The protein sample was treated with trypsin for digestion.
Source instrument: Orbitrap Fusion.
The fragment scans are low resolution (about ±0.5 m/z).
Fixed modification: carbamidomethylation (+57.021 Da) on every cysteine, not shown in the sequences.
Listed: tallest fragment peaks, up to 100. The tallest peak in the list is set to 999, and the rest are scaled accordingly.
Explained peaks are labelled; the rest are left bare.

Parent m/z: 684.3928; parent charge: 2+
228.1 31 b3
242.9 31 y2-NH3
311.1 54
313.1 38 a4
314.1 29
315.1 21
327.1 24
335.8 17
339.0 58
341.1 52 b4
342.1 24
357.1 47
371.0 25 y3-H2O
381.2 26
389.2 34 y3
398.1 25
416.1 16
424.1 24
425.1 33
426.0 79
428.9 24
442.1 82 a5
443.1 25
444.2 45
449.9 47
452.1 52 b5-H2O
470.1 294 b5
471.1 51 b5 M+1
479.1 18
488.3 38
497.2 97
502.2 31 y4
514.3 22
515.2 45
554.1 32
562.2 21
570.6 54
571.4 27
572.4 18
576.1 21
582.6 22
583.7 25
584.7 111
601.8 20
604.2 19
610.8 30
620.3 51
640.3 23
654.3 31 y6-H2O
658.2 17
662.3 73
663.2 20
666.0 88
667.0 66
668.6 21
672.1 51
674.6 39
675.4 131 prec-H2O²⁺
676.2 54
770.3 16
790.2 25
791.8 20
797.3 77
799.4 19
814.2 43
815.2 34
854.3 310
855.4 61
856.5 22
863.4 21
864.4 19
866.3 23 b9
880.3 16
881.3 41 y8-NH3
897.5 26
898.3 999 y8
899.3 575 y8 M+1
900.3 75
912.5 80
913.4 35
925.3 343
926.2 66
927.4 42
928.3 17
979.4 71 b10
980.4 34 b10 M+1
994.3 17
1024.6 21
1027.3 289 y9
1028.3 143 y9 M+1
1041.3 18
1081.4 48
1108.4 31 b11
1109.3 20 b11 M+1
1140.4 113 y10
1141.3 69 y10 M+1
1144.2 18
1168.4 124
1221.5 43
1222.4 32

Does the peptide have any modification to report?
No.

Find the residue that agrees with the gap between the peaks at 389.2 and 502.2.
With a residue mass of 113.1, leucine or isoleucine (L/I) matches the gap of 113.0.

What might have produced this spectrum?
#1 AGVLEPEGLIEIK | 99%

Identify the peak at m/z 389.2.
Peak m/z 389.2 -> y3: the last 3 residues (EIK), charge 1+.

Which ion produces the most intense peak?
Peak m/z 898.3 -> y8: the last 8 residues (PEGLIEIK), charge 1+.

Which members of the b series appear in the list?
b3, b4, b5, b9, b10 and b11.

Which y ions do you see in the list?
y3, y4, y8, y9 and y10.